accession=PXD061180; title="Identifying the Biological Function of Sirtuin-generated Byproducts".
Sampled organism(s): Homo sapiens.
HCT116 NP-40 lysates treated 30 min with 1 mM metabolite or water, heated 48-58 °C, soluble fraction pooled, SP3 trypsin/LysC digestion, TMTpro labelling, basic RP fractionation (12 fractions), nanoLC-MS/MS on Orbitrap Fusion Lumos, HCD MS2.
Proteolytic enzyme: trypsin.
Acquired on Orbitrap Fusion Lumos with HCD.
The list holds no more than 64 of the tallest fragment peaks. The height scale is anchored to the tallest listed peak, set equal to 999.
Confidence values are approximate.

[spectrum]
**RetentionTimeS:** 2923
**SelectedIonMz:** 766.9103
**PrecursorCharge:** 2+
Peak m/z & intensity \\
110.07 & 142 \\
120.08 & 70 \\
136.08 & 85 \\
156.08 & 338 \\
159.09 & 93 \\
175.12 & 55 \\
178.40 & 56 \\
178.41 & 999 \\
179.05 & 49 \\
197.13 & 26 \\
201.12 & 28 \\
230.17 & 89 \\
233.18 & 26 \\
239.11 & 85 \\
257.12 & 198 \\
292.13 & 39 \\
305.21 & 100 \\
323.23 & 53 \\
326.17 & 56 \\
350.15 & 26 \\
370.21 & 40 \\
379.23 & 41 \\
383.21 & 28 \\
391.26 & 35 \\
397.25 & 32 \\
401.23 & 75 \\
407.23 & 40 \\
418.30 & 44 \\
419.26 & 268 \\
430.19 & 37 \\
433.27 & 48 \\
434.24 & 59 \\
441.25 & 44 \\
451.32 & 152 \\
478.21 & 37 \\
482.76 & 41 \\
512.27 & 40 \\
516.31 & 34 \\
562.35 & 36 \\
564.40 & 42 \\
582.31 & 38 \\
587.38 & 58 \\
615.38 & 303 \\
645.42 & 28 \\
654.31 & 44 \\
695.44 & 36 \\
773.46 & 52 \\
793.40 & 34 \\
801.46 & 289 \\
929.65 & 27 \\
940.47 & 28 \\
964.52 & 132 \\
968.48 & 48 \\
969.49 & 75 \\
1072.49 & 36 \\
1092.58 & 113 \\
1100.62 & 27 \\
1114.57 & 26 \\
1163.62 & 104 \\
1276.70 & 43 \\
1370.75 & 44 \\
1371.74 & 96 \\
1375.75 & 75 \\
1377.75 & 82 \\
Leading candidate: [+304.2071]-NPVWYQALTH, 0.99
Chemical formula: C66[13C]7H106N16[15N]2O18
Precursor error: -3.1 ppm
Intensity explained: 50%
Bond coverage: 9 of 9
Source protein: Importin-7 (IPO7, O95373)
Position in protein: 973-982
Protein's organism: Homo sapiens
Peptide ends: one end was not made by the enzyme
Residues the ladder does not order: none
Ions assigned:
- y1, 156.08
- b3, 615.38
- b4, 801.46
- b1, 419.26
- y2, 257.12
- Imm-H, 110.07
- b5, 964.52
- b6, 1092.58
- b7, 1163.62
- cleaved tag, 305.21
- Imm-W, 159.09
- y2-H2O, 239.11
- Imm-Y, 136.08
- b9, 1377.75
- a3, 587.38
- a4, 773.46
- y4, 441.25
- b8, 1276.70
- y3, 370.21
- YQ internal, 292.13
- WYQ internal, 478.21
- a1, 391.26
- b2, 516.31
- PVW internal, 383.21
- PV internal, 197.13
- y9, 1114.57
- WY internal, 350.15